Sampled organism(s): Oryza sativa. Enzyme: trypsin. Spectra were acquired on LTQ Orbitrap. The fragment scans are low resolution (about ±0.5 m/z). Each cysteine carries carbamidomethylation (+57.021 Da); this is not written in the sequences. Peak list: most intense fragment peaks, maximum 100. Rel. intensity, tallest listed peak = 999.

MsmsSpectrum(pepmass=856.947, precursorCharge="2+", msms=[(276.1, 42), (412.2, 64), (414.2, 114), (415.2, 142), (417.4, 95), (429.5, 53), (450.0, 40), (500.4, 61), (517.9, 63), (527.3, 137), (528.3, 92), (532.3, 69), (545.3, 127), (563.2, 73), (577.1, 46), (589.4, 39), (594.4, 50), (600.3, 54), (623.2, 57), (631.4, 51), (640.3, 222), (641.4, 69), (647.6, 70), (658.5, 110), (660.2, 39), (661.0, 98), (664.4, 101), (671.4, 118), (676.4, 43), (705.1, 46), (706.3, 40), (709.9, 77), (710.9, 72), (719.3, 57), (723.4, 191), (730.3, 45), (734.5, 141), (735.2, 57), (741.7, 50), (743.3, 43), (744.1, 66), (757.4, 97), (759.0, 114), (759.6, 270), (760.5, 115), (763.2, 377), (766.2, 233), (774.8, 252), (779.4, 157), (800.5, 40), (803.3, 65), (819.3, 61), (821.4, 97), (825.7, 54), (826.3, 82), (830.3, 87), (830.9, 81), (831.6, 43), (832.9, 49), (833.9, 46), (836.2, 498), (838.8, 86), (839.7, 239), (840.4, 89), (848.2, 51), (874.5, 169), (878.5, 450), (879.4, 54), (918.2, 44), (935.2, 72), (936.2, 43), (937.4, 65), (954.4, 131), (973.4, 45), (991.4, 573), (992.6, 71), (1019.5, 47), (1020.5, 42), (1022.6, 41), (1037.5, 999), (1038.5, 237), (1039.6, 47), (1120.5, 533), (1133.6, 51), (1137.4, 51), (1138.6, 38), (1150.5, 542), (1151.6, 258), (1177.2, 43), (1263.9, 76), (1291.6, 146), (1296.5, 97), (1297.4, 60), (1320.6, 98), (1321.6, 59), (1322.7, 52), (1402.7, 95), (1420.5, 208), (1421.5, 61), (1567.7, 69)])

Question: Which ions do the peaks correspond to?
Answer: 417.4 is y4+, 532.3 is y5+, 759.6 is y7+, 874.5 is y8+, 1037.5 is y9+, 1150.5 is y10+, 1320.6 is y12+, 661.0 is y12++, 734.5 is y13++, 763.2 is y14++, 563.2 is b6+, 676.4 is b7+, 839.7 is b8+, 954.4 is b9+, 1296.5 is b12+, 1019.5 is y9-H2O+, 1133.6 is y10-NH3+, 545.3 is b6-H2O+, 658.5 is b7-H2O+, 821.4 is b8-H2O+, 760.5 is y7+ 13C, 1038.5 is y9+ 13C, 1151.6 is y10+ 13C, 1297.4 is b12+ 13C, 1321.6 is y12+ 13C

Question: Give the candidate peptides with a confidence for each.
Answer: STGFGLIYDNLDAAKK
Confidence: 0.99
Alternatives: none

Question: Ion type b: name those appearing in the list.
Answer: b6, b7, b8, b9 and b12.

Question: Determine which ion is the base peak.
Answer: The annotation at m/z 1037.5 is y9+, which stands for the last 9 residues (YDNLDAAKK), charge 1+.